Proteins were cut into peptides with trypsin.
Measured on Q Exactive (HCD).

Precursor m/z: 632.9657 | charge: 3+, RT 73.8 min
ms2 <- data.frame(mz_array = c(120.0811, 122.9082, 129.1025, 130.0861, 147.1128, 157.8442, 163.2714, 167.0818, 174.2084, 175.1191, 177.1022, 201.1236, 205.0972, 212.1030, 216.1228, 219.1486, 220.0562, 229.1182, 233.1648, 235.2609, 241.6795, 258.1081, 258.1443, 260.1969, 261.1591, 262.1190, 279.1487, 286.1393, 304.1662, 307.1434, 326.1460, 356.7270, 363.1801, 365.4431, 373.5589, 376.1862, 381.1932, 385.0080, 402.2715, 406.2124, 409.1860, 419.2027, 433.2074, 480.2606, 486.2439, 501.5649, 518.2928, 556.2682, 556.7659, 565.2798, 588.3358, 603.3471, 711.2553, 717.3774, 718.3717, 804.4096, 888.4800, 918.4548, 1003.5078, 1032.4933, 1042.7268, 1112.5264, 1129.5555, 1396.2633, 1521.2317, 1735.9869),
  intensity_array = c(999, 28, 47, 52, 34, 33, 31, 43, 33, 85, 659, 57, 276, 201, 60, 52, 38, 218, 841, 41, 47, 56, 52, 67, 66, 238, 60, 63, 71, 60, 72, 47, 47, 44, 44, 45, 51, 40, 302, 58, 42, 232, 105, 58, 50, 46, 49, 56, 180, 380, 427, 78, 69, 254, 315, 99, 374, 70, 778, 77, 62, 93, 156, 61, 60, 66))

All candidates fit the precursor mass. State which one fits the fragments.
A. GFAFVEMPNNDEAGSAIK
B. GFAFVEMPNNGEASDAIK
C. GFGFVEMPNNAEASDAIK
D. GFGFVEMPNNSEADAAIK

Final answer: D, GFGFVEMPNNSEADAAIK.

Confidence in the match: 0.99
What each peak is: 120.0811 (imm F), 129.1025 (y1-H2O), 130.0861 (y1-NH3), 147.1128 (y1), 177.1022 (a2), 201.1236 (VE-CO internal), 205.0972 (b2), 212.1030 (PN internal), 229.1182 (VE internal), 258.1081 (ADA internal), 260.1969 (y2), 262.1190 (b3), 304.1662 (GFV internal), 326.1460 (PNN internal), 376.1862 (FVE internal), 381.1932 (a4), 402.2715 (y4), 409.1860 (b4), 433.2074 (GFVE internal), 556.2682 (y11-H2O++), 556.7659 (y11-NH3++), 565.2798 (y11++), 588.3358 (y6), 717.3774 (y7), 804.4096 (y8), 918.4548 (y9), 1032.4933 (y10), 1112.5264 (y11-NH3), 1129.5555 (y11)